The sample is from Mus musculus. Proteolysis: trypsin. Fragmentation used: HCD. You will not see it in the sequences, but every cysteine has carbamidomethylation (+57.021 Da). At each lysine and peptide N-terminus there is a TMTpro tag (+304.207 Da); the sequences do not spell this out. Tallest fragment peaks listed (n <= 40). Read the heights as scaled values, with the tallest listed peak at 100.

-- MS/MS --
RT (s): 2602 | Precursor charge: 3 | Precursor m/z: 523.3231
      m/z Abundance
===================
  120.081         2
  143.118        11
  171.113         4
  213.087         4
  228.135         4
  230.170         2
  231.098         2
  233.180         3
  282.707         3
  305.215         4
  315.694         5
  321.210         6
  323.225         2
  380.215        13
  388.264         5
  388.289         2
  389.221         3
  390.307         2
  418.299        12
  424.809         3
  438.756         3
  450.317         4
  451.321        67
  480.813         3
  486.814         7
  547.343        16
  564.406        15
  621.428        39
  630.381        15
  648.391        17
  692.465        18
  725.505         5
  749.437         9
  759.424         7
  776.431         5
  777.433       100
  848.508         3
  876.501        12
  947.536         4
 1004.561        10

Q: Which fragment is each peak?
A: internal VA-CO 143.118; internal VA 171.113; internal ET-H2O 213.087; internal VAG 228.135; internal ET 231.098; y2^2 282.707; cleaved tag 305.215; a1 390.307; b1 418.299; y1 451.321; b2 547.343; y2 564.406; y3 621.428; b3-H2O 630.381; b3 648.391; y4 692.465; a4 749.437; b4-H2O 759.424; b4 777.433; a5 848.508; b5 876.501; b6 947.536; b7 1004.561

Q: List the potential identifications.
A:
1) IETEVAGLK 99%

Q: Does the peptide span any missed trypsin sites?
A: Count: 0.